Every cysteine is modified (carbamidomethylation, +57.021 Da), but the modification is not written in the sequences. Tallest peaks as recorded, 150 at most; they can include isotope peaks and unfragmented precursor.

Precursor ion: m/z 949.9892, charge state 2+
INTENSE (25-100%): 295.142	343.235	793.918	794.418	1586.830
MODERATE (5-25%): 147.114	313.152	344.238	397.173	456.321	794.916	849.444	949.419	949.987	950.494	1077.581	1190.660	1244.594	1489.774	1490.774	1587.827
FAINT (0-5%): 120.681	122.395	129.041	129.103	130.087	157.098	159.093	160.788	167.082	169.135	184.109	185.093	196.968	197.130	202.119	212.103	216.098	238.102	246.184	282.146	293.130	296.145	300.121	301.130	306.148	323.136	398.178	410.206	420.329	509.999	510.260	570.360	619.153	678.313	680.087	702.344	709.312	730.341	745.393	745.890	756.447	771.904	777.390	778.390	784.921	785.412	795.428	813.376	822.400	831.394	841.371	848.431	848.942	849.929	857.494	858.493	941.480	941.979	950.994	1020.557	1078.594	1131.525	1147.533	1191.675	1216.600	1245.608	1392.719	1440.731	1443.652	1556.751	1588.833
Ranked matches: {"PSQPPSDLGYTWNIPVK": 0.99}
Mods: none
Formula: C88H131N21O26
Precursor mass error: +3.4 ppm
Share of listed intensity explained: 88%
Backbone bonds with an ion: 14 of 16
Protein: Glutamyl aminopeptidase (ENPEP, Q07075)
Residues: 568-584
Protein's organism: Homo sapiens
Precursor neutral mass: 1897.964 Da
Order not shown by the fragments: P1-S2, S6-D7
Peak assignments:
m/z 129.103: y1-H2O
m/z 130.087: y1-NH3
m/z 147.114: y1
m/z 157.098: a2
m/z 159.093: imm W
m/z 167.082: b2-H2O
m/z 169.135: internal PV-CO
m/z 185.093: b2
m/z 197.130: internal PV
m/z 216.098: internal SQ
m/z 246.184: y2
m/z 282.146: internal PPS
m/z 295.142: b3-H2O
m/z 296.145: b3-H2O isotope
m/z 300.121: internal PSD
m/z 301.130: internal WN
m/z 313.152: b3
m/z 343.235: y3
m/z 344.238: y3 isotope
m/z 397.173: internal PPSD
m/z 398.178: internal PPSD isotope
m/z 410.206: b4
m/z 456.321: y4
m/z 510.260: internal PPSDL
m/z 570.360: y5
m/z 709.312: b7
m/z 745.393: y13 2+
m/z 745.890: y13 2+ isotope
m/z 756.447: y6
m/z 784.921: y14-H2O 2+
m/z 785.412: y14-NH3 2+
m/z 793.918: y14 2+
m/z 794.418: y14 2+ isotope
m/z 794.916: y14 2+ 2nd isotope
m/z 822.400: b8
m/z 848.942: y15-H2O 2+
m/z 849.444: y15-NH3 2+
m/z 857.494: y7
m/z 858.493: y7 isotope
m/z 941.480: prec-NH3 2+
m/z 941.979: prec-NH3 2+ isotope
m/z 949.987: prec 2+
m/z 950.494: prec 2+ isotope
m/z 950.994: prec 2+ 2nd isotope
m/z 1020.557: y8
m/z 1077.581: y9
m/z 1078.594: y9 isotope
m/z 1190.660: y10
m/z 1392.719: y12
m/z 1443.652: b13
m/z 1489.774: y13
m/z 1490.774: y13 isotope
m/z 1556.751: b14
m/z 1586.830: y14
m/z 1587.827: y14 isotope
m/z 1588.833: y14 2nd isotope

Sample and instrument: Source species: Homo sapiens. MS2 fragmentation method: HCD.